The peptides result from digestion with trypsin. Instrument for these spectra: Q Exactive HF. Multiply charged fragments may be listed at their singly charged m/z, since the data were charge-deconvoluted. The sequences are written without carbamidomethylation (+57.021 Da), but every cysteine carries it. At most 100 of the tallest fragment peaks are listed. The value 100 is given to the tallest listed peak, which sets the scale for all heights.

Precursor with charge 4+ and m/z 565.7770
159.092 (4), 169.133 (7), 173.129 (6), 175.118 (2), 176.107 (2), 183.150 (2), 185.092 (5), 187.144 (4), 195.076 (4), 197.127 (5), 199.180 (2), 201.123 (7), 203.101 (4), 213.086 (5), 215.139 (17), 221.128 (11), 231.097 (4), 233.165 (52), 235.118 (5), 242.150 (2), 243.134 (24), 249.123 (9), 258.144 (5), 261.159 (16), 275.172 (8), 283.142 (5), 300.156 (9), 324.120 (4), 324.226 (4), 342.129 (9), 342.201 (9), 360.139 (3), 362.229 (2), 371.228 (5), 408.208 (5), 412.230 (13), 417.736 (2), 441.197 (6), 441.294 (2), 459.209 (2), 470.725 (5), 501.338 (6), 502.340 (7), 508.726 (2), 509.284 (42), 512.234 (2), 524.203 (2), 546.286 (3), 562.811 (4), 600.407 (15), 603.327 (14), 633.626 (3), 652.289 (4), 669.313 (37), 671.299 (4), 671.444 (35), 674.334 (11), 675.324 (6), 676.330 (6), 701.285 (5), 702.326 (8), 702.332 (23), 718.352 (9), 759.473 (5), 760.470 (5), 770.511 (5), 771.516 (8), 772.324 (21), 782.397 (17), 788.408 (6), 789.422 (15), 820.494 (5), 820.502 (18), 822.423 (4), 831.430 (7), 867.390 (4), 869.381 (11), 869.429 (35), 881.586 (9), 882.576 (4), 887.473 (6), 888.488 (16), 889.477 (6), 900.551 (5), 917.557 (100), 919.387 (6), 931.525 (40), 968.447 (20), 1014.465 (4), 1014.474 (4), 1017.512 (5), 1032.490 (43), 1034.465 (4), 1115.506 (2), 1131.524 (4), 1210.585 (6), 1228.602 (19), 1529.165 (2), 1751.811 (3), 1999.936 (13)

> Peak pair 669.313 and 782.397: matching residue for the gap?
A residue mass of 113.084, that of leucine or isoleucine (L/I), matches the observed gap of 113.084.

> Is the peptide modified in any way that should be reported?
No, nothing to report.

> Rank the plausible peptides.
LFTFEGHEAPVYSICPHQK
Reliability: very high, 99%

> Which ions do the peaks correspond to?
233.165 [a2]; 258.144 [y2-NH3]; 261.159 [b2]; 275.172 [y2]; 412.230 [y3]; 652.289 [y5-NH3]; 669.313 [y5]; 782.397 [y6]; 869.429 [y7]; 1014.465 [b9-H2O]; 1014.474 [y8-H2O]; 1210.585 [b11-H2O]; 1228.602 [b11]; 1751.811 [b15]; 1999.936 [y17]

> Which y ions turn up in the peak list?
y2, y3, y5, y6, y7 and y17.

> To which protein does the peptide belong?
Topless-related protein 2 (TPR2, Q9LRZ0), residues 489 to 507 (not unique: other genes encoding it, 1).

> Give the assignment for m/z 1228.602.
The ion b11 gives the peak at m/z 1228.602; it corresponds to the first 11 residues (LFTFEGHEAPV), charge 1+.